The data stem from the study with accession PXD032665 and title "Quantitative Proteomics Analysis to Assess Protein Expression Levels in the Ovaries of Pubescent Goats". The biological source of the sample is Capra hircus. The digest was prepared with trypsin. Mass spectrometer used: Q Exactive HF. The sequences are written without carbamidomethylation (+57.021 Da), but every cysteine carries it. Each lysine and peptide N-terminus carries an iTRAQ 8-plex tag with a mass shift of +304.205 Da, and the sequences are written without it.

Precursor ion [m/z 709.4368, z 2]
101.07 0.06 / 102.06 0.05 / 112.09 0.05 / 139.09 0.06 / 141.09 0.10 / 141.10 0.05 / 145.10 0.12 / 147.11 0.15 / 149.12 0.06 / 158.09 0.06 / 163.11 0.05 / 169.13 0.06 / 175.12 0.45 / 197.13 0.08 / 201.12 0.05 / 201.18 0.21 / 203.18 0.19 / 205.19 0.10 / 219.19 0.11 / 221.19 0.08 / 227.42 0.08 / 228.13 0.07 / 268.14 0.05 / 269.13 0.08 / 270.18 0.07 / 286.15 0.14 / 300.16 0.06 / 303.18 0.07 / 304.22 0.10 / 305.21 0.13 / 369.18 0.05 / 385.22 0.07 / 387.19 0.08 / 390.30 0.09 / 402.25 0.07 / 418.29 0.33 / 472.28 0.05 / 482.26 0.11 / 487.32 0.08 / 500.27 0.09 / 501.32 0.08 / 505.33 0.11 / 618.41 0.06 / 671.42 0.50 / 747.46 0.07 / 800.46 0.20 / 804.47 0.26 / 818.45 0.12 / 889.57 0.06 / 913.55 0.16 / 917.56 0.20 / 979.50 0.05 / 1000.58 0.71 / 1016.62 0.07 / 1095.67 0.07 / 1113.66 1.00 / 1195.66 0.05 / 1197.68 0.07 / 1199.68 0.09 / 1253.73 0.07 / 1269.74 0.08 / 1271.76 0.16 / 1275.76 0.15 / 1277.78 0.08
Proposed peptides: {"LSLEGIVVQR": "confident, 99%"}
Modifications: only the fixed ones
Theoretical neutral mass: 1416.8607 Da
Error: -1.2 ppm
Explained intensity: 51%
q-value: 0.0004
Species: Capra hircus
Precursor neutral mass: 1416.859 Da
Matched peaks:
Q immonium: 101.07
E immonium: 102.06
R-NH3 immonium: 112.09
y1-NH3: 158.09
y1: 175.12
internal SL: 201.12
internal VQ: 228.13
internal GIV: 270.18
y2-NH3: 286.15
internal LEG: 300.16
y2: 303.18
y3-NH3: 385.22
internal SLEG: 387.19
a1: 390.30
y3: 402.25
b1: 418.29
b2-H2O: 487.32
y4: 501.32
b2: 505.33
b3: 618.41
y6: 671.42
b4: 747.46
y7: 800.46
b5: 804.47
a6: 889.57
y8: 913.55
b6: 917.56
y9: 1000.58
b7: 1016.62